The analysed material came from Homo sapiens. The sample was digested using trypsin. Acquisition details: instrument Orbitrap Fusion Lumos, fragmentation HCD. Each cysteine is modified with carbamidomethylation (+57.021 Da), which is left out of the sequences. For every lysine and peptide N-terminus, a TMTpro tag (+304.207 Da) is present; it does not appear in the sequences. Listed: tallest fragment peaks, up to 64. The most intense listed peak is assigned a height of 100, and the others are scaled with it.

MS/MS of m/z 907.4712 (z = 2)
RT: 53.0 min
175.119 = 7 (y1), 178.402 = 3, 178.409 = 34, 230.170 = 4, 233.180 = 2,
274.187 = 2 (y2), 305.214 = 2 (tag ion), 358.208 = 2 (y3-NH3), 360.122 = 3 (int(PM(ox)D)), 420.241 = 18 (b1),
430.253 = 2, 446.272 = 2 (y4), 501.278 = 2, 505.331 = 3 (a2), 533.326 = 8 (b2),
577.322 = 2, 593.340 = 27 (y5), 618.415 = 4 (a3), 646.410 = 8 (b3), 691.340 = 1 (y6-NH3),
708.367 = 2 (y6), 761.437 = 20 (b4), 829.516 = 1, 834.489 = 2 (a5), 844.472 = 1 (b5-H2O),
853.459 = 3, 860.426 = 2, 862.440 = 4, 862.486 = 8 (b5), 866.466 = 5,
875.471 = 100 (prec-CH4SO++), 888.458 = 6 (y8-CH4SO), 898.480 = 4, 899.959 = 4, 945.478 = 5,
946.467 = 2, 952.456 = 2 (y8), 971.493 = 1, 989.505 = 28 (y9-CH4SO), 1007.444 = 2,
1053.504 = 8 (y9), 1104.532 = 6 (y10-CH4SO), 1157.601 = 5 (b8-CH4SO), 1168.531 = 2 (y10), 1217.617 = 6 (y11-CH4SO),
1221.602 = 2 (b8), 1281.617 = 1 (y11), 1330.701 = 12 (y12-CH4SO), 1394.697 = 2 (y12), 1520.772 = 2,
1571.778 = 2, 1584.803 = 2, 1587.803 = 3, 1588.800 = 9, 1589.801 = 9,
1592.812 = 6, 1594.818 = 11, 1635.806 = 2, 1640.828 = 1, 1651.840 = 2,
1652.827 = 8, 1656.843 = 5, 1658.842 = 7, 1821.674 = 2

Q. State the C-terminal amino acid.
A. R (arginine).

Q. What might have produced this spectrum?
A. DIIDTPM(ox)DFATVR, probability 99%

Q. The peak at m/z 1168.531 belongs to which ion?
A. That peak, m/z 1168.531, is y10: the last 10 residues (DTPMDFATVR), charge 1+.

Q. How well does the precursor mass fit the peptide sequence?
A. The m/z should be 907.4699 in theory, so the error is +1.4 ppm.

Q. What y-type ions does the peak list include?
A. y1, y2, y4, y5, y6, y8, y9, y10, y11 and y12.